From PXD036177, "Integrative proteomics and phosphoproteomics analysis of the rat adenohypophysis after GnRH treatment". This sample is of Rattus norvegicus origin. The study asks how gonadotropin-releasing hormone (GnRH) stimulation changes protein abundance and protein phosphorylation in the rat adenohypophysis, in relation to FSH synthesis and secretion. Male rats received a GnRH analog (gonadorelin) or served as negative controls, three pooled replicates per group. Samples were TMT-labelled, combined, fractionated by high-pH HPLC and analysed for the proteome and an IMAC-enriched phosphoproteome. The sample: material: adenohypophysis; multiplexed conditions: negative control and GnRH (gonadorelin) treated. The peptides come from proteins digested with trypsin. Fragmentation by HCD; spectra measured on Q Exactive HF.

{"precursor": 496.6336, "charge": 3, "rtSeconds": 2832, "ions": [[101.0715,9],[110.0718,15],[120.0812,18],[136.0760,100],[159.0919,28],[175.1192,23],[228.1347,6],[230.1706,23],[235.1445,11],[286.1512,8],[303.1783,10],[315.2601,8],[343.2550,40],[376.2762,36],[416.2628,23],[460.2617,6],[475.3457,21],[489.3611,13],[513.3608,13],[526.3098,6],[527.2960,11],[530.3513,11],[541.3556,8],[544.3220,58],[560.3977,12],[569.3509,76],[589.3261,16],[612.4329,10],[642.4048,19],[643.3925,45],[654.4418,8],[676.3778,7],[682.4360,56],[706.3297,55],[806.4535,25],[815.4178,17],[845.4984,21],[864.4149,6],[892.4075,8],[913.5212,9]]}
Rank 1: (tmt)-LPEIYVQLQR (99%)
Modified residues: a TMT 6/10/11-plex tag on the N-terminus | Error: +5.3 ppm | Share of listed intensity explained: 63% | Bonds covered: 8 of 9 | Protein: EH-domain containing 4 (Ehd4, Q8R3Z7) | Protein positions: 346-355 | Neutral mass: 1486.879 Da | Order taken from the database: P2-E3
Peak identities: 101.07 is imm(Q), 136.08 is imm(Y), 175.12 is y1, 228.13 is int(VQ), 230.17 is cleaved tag, 286.15 is y2-NH3, 303.18 is y2, 315.26 is a1, 343.26 is b1, 416.26 is y3, 526.31 is y4-H2O, 527.30 is y4-NH3, 541.36 is a3, 544.32 is y4, 569.35 is b3, 643.39 is y5, 654.44 is a4, 682.44 is b4, 806.45 is y6, 845.50 is b5